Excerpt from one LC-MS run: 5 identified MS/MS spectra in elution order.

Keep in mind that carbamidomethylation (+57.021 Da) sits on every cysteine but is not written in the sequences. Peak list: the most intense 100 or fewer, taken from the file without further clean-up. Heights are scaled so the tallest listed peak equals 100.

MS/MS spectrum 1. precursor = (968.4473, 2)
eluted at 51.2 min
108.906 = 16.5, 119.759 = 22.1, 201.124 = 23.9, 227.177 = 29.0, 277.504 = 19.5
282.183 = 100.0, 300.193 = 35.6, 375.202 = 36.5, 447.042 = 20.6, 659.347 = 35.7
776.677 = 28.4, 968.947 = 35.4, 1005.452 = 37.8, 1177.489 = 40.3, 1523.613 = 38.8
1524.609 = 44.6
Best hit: LSVIGDSSGDGSSDGGAVEAR, 90%
Calculated monoisotopic mass: 1934.8817 Da | Explained intensity: 70%
Assigned peaks: 201.124 is b2; 282.183 is b3-18; 300.193 is b3; 375.202 is y3; 659.347 is y7; 1005.452 is y11; 1177.489 is y13; 1523.613 is y17; 1524.609 is y17+i

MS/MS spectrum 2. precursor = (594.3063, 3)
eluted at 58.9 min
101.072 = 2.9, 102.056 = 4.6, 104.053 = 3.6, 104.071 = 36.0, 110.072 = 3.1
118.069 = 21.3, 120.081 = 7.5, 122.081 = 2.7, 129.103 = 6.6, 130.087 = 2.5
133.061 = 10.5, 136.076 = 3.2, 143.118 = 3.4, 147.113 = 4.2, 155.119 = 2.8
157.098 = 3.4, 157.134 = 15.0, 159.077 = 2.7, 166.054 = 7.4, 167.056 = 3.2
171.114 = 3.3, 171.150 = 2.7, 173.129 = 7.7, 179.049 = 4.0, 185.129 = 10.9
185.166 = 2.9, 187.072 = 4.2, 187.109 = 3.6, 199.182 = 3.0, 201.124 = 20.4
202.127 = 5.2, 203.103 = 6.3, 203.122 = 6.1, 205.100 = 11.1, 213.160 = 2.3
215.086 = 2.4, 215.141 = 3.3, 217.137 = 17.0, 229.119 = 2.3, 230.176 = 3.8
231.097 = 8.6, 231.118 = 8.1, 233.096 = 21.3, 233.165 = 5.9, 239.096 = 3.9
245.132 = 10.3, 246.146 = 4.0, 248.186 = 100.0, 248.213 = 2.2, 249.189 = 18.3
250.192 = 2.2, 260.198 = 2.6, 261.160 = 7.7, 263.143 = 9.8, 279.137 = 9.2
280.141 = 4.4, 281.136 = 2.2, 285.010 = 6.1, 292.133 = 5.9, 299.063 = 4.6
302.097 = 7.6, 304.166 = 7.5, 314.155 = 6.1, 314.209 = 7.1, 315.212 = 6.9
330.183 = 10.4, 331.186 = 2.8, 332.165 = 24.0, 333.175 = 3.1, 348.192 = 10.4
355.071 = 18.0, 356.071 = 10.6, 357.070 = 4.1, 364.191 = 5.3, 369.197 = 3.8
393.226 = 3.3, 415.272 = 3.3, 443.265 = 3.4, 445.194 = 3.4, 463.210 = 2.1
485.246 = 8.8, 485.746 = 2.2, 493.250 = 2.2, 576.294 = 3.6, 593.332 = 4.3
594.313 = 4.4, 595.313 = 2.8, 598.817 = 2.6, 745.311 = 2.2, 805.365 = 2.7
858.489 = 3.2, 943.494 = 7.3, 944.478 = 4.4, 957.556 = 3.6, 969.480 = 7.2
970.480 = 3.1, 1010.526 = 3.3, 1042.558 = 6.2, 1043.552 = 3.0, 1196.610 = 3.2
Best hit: LADADVSVEEQHNLLK, 90%
Calculated monoisotopic mass: 1779.9003 Da | Explained intensity: 8%
Assigned peaks: 101.072 is immonium Q; 102.056 is immonium E; 110.072 is immonium H; 129.103 is y1-18; 130.087 is y1-17; 147.113 is y1; 157.134 is a2; 185.129 is b2; 260.198 is y2; 598.817 is y10^2; 1010.526 is y8

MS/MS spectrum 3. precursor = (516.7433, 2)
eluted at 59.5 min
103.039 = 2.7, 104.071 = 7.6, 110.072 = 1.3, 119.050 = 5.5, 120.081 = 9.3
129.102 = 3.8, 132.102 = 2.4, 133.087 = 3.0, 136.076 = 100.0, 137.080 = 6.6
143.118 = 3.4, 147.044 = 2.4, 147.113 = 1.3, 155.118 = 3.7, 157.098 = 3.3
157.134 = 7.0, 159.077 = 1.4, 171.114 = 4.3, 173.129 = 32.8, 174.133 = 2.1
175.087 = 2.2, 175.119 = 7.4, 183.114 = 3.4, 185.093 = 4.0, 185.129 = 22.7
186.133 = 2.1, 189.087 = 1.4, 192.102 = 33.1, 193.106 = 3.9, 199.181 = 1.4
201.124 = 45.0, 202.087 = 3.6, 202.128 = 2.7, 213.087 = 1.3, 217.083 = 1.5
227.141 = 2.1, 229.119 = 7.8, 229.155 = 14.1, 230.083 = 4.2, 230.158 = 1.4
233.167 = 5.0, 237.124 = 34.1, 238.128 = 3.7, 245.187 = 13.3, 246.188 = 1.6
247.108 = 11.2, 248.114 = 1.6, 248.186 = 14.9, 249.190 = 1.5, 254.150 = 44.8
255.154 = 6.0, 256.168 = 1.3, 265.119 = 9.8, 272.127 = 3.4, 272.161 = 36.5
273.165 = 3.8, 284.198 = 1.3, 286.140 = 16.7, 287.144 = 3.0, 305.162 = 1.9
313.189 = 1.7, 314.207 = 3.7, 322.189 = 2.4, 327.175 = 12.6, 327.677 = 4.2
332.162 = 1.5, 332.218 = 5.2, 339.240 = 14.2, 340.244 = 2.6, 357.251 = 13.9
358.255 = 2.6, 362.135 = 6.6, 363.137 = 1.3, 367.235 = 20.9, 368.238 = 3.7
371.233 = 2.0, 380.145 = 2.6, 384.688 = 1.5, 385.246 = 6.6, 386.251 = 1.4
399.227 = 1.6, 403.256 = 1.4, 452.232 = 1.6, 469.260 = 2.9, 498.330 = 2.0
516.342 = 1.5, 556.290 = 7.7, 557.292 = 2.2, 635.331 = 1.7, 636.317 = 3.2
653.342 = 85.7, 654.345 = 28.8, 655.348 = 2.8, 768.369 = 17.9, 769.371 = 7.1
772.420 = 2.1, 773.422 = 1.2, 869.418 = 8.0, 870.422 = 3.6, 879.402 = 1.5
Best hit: YTDPSFFR, 99%
Calculated monoisotopic mass: 1031.4712 Da | Explained intensity: 46%
Assigned peaks: 120.081 is immonium F; 136.076 is immonium Y; 137.080 is immonium Y+i; 157.098 is int PS-28; 175.119 is y1; 185.093 is int PS; 189.087 is int TD-28; 213.087 is int DP; 217.083 is int TD; 237.124 is a2; 238.128 is a2+i; 247.108 is b2-18; 248.114 is b2-18+i; 265.119 is b2; 305.162 is y2-17; 322.189 is y2; 327.175 is y5^2; 327.677 is y5^2+i; 332.162 is int PSF; 362.135 is b3-18; 363.137 is b3-18+i; 380.145 is b3; 384.688 is y6^2; 452.232 is y3-17; 469.260 is y3; 556.290 is y4; 557.292 is y4+i; 635.331 is y5-18; 636.317 is y5-17; 653.342 is y5; 654.345 is y5+i; 655.348 is y5+2i; 768.369 is y6; 769.371 is y6+i; 869.418 is y7; 870.422 is y7+i

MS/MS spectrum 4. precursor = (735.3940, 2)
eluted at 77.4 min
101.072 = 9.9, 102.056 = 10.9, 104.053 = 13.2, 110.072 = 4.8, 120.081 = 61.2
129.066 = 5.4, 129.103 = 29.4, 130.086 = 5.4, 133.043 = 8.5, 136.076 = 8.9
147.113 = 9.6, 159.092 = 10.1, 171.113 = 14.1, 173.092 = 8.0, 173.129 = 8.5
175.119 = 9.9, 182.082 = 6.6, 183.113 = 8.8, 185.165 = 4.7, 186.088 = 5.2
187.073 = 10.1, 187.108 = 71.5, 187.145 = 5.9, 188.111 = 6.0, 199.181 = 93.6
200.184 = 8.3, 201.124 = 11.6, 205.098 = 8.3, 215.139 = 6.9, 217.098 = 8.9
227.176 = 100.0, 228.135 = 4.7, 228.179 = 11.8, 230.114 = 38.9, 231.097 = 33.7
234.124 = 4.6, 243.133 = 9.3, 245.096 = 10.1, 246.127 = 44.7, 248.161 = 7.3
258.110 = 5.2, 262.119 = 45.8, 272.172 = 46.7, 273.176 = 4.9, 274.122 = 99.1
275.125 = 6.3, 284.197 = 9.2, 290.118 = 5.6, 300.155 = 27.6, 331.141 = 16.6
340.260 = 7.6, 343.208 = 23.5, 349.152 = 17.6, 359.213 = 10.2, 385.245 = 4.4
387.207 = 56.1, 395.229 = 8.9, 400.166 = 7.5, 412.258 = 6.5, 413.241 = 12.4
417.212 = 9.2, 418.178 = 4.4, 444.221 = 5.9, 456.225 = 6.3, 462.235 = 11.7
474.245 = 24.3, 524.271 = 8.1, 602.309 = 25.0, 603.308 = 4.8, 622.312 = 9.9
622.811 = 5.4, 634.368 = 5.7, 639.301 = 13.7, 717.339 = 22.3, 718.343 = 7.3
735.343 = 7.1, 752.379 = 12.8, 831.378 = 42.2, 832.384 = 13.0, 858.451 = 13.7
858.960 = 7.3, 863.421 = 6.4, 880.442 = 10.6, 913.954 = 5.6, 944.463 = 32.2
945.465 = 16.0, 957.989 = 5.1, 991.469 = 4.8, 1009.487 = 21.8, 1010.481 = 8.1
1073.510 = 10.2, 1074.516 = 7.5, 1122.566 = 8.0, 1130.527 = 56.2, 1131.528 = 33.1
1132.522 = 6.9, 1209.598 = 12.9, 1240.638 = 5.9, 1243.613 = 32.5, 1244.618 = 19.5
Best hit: LLLGELNDQMAPR, 99%
Calculated monoisotopic mass: 1468.7708 Da | Explained intensity: 45%
Assigned peaks: 101.072 is immonium Q; 102.056 is immonium E; 104.053 is immonium M; 175.119 is y1; 199.181 is a2; 200.184 is a2+i; 227.176 is b2; 228.179 is b2+i; 272.172 is y2; 273.176 is y2+i; 284.197 is int LLG; 300.155 is int LGE; 331.141 is int QMA; 340.260 is b3; 343.208 is y3; 413.241 is int LLGE; 474.245 is y4; 602.309 is y5; 603.308 is y5+i; 622.312 is y11^2; 622.811 is y11^2+i; 717.339 is y6; 718.343 is y6+i; 831.378 is y7; 832.384 is y7+i; 944.463 is y8; 945.465 is y8+i; 1073.510 is y9; 1074.516 is y9+i; 1130.527 is y10; 1131.528 is y10+i; 1132.522 is y10+2i; 1243.613 is y11; 1244.618 is y11+i
Probable co-eluting peptide: FNSLEQIDEFTK, charge 2, m/z 735.86; its peaks: 147.113 is y1; 248.161 is y2; 262.119 is b2; 349.152 is b3; 395.229 is y3; 462.235 is b4; 524.271 is y4; 639.301 is y5; 752.379 is y6; 880.442 is y7; 1009.487 is y8; 1122.566 is y9; 1209.598 is y10

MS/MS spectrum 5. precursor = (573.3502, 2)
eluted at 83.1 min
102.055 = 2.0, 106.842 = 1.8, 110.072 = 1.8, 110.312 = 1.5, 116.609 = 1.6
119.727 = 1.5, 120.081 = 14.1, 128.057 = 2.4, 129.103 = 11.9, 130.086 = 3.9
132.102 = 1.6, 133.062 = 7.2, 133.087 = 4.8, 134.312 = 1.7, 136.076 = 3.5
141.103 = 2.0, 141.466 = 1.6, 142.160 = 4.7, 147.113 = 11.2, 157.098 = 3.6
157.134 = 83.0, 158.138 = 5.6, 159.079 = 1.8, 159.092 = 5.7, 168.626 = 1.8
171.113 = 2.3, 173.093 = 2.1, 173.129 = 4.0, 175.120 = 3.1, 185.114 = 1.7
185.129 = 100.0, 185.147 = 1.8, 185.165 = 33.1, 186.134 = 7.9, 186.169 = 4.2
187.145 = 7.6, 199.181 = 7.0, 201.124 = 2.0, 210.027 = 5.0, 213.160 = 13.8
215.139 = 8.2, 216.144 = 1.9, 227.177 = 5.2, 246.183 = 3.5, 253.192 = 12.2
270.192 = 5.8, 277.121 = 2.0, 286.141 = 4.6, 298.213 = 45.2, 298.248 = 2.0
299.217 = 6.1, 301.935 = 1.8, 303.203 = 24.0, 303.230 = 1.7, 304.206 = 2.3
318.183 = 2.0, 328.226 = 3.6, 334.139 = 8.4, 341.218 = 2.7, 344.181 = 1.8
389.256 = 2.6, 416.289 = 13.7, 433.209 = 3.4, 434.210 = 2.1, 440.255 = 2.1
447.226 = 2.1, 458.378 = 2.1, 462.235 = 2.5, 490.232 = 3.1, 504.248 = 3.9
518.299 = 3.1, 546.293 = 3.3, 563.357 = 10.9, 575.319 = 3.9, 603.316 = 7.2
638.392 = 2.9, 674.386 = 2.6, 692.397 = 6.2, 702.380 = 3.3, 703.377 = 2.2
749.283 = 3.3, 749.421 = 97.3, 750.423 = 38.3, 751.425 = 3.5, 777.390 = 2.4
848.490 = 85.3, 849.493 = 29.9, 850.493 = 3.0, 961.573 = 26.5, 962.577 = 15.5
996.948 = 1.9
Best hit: ALIVGEFIGVK, 99%
Calculated monoisotopic mass: 1144.6856 Da | Explained intensity: 82%
Assigned peaks: 102.055 is immonium E; 120.081 is immonium F; 129.103 is y1-18; 130.086 is y1-17; 147.113 is y1; 157.098 is int VG; 157.134 is a2; 158.138 is a2+i; 171.113 is int IG; 185.129 is b2; 185.165 is int IV-28; 186.134 is b2+i; 186.169 is int IV-28+i; 199.181 is int LI-28; 213.160 is int IV; 227.177 is int LI; 246.183 is y2; 277.121 is int EF; 286.141 is int VGE; 298.213 is b3; 299.217 is b3+i; 303.203 is y3; 304.206 is y3+i; 318.183 is int FIG; 334.139 is int GEF; 416.289 is y4; 433.209 is int VGEF; 434.210 is int VGEF+i; 447.226 is int GEFI; 563.357 is y5; 674.386 is y6-18; 692.397 is y6; 749.421 is y7; 750.423 is y7+i; 751.425 is y7+2i; 848.490 is y8; 849.493 is y8+i; 850.493 is y8+2i; 961.573 is y9; 962.577 is y9+i

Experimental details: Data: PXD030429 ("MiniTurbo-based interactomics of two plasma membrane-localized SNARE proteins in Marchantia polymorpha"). The biological source of the sample is Marchantia polymorpha. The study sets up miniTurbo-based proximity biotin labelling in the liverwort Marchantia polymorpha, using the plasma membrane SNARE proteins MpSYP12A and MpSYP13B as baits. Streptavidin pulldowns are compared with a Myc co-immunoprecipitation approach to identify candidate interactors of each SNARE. The digestion used trypsin. The instrument in this experiment was Q Exactive; ions were fragmented by HCD.